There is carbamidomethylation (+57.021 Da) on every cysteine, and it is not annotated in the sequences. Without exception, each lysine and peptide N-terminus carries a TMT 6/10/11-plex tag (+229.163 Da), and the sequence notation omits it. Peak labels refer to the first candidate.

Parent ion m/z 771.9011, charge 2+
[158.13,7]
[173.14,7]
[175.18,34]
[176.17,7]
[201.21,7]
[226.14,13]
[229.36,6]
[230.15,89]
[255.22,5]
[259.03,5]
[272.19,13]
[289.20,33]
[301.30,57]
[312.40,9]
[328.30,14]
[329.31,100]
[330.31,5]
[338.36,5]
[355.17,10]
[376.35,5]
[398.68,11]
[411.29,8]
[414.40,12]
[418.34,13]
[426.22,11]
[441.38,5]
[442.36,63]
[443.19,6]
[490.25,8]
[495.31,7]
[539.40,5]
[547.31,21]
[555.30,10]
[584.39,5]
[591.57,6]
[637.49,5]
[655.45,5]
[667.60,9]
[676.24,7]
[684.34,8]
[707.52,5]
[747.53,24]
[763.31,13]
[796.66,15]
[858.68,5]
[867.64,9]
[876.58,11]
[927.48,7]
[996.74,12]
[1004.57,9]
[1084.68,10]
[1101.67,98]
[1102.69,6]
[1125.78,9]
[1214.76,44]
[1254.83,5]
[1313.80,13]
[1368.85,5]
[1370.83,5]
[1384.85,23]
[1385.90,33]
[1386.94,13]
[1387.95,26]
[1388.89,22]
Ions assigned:
y1-NH3 158.13
y1 175.18
y2-NH3 272.19
y2 289.20
a1 301.30
b1 329.31
a2 414.40
y3 418.34
b2 442.36
b2 13C 443.19
b3 539.40
y4 547.31
b4 667.60
y5 676.24
y6 747.53
precursor-H2O++ 763.31
b5 796.66
y7-H2O 858.68
b6 867.64
y7 876.58
b7 996.74
y8 1004.57
y9-NH3 1084.68
y9 1101.67
y9 13C 1102.69
b8 1125.78
y10 1214.76
b9 1254.83
b10 1368.85
Candidate: VLPQEAEEENR [99%]
Modified residues: only the fixed ones
Monoisotopic mass: 1541.7888 Da
Explained intensity: 61%
Bonds covered: 10 of 10
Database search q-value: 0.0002
Protein: STARD3 N-terminal-like protein (STARD3NL, O95772)
Protein's organism: Homo sapiens
Observed mass: 1541.788 Da

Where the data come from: The origin of the sample is Homo sapiens. Cleaved with trypsin. The fragmentation method was HCD, and the measurements were made on Orbitrap Fusion. Low-resolution MS/MS; allow 0.5 m/z on fragment masses.